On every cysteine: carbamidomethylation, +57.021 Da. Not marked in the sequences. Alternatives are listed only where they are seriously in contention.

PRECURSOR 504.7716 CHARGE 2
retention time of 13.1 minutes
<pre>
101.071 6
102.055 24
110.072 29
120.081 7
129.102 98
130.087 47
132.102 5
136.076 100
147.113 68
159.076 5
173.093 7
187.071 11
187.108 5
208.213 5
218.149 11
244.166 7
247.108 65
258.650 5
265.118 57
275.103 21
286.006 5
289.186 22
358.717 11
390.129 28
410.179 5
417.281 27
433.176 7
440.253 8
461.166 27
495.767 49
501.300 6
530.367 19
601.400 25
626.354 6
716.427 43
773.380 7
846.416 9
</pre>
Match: EYDALKAAK
Confidence: high
Also possible: none close
Molecular formula: C45H73N11O15; Calculated mass: 1007.5288 Da; Matched intensity: 80%; Source protein: Leucine-rich repeat-containing protein 59 (LRRC59, Q96AG4); Organism: Homo sapiens; Precursor neutral mass: 1007.529 Da
Explained peaks:
<pre>
101.071 6 "none"
102.055 24 "a1"
110.072 29 "none"
120.081 7 "none"
129.102 98 "y1-H2O"
130.087 47 "y1-NH3"
132.102 5 "none"
136.076 100 "imm(Y)"
147.113 68 "y1"
159.076 5 "int(DA-CO)"
173.093 7 "none"
187.071 11 "int(DA)"
187.108 5 "none"
208.213 5 "none"
218.149 11 "y2"
244.166 7 "none"
247.108 65 "none"
258.650 5 "none"
265.118 57 "a2"
275.103 21 "b2-H2O"
286.006 5 "none"
289.186 22 "y3"
358.717 11 "y7++"
390.129 28 "b3-H2O"
410.179 5 "none"
417.281 27 "y4"
433.176 7 "none"
440.253 8 "y8++"
461.166 27 "b4-H2O"
495.767 49 "prec-H2O++"
501.300 6 "none"
530.367 19 "y5"
601.400 25 "y6"
626.354 6 "none"
716.427 43 "y7"
773.380 7 "b7-H2O"
846.416 9 "none"
</pre>

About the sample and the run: Sample organism: Homo sapiens. Conditions of this sample: method: Q Exactive, LC-MS/MS. Protease: trypsin. Note that fragmentation was by HCD.